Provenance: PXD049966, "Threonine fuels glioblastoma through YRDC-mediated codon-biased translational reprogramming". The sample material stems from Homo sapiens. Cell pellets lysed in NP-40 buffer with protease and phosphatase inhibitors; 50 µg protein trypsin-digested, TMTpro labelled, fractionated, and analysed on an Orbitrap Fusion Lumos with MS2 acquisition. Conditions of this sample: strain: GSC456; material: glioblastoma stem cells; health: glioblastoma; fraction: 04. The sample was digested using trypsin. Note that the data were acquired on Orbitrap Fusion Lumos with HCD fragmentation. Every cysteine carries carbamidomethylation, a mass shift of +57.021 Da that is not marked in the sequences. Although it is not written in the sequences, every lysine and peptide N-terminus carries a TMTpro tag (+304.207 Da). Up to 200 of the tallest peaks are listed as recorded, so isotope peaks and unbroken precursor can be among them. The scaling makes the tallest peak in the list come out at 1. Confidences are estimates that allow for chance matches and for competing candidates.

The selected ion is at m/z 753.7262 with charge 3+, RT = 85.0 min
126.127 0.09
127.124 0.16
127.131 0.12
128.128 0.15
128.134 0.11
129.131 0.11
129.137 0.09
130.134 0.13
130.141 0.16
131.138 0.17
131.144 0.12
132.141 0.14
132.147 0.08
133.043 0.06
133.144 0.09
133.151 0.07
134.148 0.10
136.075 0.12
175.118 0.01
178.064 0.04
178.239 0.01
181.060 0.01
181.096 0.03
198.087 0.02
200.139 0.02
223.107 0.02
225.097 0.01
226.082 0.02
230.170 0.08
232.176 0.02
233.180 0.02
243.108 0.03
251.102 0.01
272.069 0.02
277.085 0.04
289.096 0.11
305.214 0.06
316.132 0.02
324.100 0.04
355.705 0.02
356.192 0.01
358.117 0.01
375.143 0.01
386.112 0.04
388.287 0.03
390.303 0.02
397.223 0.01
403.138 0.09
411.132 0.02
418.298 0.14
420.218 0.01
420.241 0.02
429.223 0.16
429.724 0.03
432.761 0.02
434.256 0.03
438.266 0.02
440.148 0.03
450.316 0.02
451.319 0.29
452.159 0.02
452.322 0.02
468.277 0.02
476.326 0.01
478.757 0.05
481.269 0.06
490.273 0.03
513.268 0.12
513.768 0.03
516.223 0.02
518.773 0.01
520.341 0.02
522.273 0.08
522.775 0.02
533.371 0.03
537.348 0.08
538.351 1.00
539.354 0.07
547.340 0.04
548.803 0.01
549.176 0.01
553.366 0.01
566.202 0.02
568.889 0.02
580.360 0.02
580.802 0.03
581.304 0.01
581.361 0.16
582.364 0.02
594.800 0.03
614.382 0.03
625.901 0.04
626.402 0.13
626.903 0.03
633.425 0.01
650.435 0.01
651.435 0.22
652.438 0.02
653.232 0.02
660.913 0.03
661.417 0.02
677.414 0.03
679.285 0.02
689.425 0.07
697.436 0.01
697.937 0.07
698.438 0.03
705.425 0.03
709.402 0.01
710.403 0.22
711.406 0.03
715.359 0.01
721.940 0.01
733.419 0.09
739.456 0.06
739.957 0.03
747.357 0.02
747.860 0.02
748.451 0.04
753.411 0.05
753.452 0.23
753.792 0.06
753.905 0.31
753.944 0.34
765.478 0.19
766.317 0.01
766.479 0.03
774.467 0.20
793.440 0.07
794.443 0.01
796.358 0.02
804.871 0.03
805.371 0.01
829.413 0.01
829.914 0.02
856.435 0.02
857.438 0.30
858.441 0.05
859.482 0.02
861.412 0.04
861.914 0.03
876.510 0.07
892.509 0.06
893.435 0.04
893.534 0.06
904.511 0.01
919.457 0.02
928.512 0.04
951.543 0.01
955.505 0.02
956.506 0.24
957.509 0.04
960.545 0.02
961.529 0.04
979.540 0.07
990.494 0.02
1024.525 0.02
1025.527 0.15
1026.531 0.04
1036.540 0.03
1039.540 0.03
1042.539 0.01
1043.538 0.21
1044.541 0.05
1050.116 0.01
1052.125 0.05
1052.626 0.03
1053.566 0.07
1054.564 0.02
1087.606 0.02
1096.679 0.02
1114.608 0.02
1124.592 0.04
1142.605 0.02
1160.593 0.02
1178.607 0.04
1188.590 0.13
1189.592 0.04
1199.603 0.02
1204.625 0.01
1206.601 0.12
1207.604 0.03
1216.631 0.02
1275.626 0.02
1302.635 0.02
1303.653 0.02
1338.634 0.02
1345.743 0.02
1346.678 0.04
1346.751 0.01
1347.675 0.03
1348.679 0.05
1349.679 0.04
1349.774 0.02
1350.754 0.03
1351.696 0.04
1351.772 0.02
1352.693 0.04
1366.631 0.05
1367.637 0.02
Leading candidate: LYEM(ox)VSYCQNISK
Match confidence: high, 99%
Mods: oxidation on M4
Formula: C87[13C]14H161N19[15N]4O30S2
Theoretical neutral mass: 2258.1572 Da
Mass error: -0.2 ppm
Explained intensity: 62%
Observed mass: 2258.157 Da
Order taken from the database: none
Explained peaks: 126.13 tag reporter | 127.12 tag reporter | 127.13 tag reporter | 128.13 tag reporter | 128.13 tag reporter | 129.13 tag reporter | 129.14 tag reporter | 130.13 tag reporter | 130.14 tag reporter | 131.14 tag reporter | 131.14 tag reporter | 132.14 tag reporter | 132.15 tag reporter | 133.04 immonium C(cam) | 133.14 tag reporter | 133.15 tag reporter | 134.15 tag reporter | 136.08 immonium Y | 223.11 int. SY-CO | 243.11 int. QN | 251.10 int. SY | 277.09 int. EM(ox) | 289.10 int. CQ | 305.21 intact tag | 324.10 int. YC | 356.19 int. QNI | 390.30 a1+ | 403.14 int. CQN | 411.13 int. SYC | 418.30 b1+ | 438.27 y5-H2O++ | 440.15 int. YEM(ox) | 451.32 y1+ | 452.16 int. YCQ | 452.32 y1+ M+1 | 516.22 int. CQNI | 518.77 y6-NH3++ | 520.34 y2-H2O+ | 538.35 y2+ | 539.35 y2+ M+1 | 553.37 a2+ | 566.20 int. YCQN | 581.36 b2+ | 582.36 b2+ M+1 | 633.43 y3-H2O+ | 651.44 y3+ | 652.44 y3+ M+1 | 710.40 b3+ | 711.41 b3+ M+1 | 748.45 y4-NH3+ | 765.48 y4+ | 766.48 y4+ M+1 | 793.44 b4-CH4SO+ | 794.44 b4-CH4SO+ M+1 | 857.44 b4+ | 858.44 b4+ M+1 | 876.51 y5-NH3+ | 892.51 b5-CH4SO+ | 893.53 y5+ | 928.51 a5+ | 956.51 b5+ | 957.51 b5+ M+1 | 979.54 b6-CH4SO+ | 1025.53 b6-H2O+ | 1026.53 b6-H2O+ M+1 | 1036.54 y6-NH3+ | 1043.54 b6+ | 1044.54 b6+ M+1 | 1053.57 y6+ | 1054.56 y6+ M+1 | 1142.61 b7-CH4SO+ | 1178.61 a7+ | 1188.59 b7-H2O+ | 1189.59 b7-H2O+ M+1 | 1199.60 y7-NH3+ | 1206.60 b7+ | 1207.60 b7+ M+1 | 1216.63 y7+ | 1302.64 b8-CH4SO+ | 1303.65 y8+ | 1338.63 a8+ | 1366.63 b8+ | 1367.64 b8+ M+1